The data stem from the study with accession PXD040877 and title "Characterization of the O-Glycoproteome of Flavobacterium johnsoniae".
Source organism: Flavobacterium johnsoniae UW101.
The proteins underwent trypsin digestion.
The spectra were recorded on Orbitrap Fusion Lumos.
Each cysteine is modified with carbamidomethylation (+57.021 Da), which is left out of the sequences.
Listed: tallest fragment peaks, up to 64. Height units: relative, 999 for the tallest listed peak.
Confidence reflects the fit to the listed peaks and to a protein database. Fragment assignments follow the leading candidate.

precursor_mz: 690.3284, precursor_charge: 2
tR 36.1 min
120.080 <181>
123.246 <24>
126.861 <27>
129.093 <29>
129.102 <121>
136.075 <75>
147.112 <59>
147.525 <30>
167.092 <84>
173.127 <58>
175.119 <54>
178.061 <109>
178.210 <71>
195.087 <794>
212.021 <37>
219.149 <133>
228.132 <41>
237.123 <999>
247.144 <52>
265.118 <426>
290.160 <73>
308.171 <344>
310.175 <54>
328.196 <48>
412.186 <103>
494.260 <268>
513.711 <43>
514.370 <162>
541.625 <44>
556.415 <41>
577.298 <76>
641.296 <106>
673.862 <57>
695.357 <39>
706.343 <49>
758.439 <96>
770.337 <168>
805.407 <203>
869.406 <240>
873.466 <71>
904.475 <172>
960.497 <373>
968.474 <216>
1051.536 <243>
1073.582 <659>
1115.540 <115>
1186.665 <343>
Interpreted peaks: imm(F) at 120.080, y1-H2O+ at 129.102, imm(Y) at 136.075, y1+ at 147.112, a2+ at 237.123, b2+ at 265.118, y2+ at 310.175, b3+ at 412.186, y4+ at 494.260, y5-CH4SO+ at 577.298, y5+ at 641.296, y6-CH4SO+ at 706.343, y6+ at 770.337, y7-CH4SO+ at 805.407, y7+ at 869.406, y8-CH4SO+ at 904.475, y8+ at 968.474, y9+ at 1115.540
First choice: TYFVVEM[+15.9949]PSYK
Confidence in the match: 0.99
Mods: oxidation on M7
Elemental formula: C65H94N12O19S
Error: -4.1 ppm
Cleavages seen: 8 of 10
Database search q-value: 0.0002
Protein: Ferrous iron transport protein B (Fjoh_0962, A5FLB8)
Residues: 481-491
Neutral mass: 1378.642 Da
Residues whose order the peaks leave open: T1-Y2, P8-S9
Probably co-isolated: GHILSDEDLIIR, 2+, precursor 690.88. Ions: y1+ at 175.119, b2+ at 195.087, b3+ at 308.171, y4+ at 514.370, y6+ at 758.439, y7+ at 873.466, y8+ at 960.497, y9+ at 1073.582, y10+ at 1186.665